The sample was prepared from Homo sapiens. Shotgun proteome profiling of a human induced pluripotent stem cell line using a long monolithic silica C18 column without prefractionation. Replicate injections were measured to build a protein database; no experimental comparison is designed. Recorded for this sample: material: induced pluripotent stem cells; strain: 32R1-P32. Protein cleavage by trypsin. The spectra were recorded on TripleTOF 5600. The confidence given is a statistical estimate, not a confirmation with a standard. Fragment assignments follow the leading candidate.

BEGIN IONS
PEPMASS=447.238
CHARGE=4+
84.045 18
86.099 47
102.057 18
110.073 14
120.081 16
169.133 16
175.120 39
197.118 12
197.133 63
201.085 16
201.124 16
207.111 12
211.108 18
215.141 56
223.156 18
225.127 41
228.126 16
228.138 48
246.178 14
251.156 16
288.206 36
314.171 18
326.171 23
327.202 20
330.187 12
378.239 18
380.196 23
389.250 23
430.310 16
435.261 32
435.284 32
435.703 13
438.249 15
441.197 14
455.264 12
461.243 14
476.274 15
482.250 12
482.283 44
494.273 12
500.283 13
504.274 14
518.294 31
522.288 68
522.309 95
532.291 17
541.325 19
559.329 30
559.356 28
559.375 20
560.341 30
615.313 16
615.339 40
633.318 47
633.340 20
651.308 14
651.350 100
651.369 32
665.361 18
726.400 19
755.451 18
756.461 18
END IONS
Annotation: y1 = 175.120 | y3 = 389.250 | y4 = 504.274 | b3 = 228.138 | b4 = 327.202 | b6 = 455.264 | immonium L/I = 86.099
Proposed peptides:
1. VGAVAGNDWLIWDITR | 90%
Share of listed intensity explained: 12%
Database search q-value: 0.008
From protein: Nucleoporin Nup37 (NUP37, Q8NFH4)
Protein positions: 224-239
Taxon: Homo sapiens
Measured neutral mass: 1784.923 Da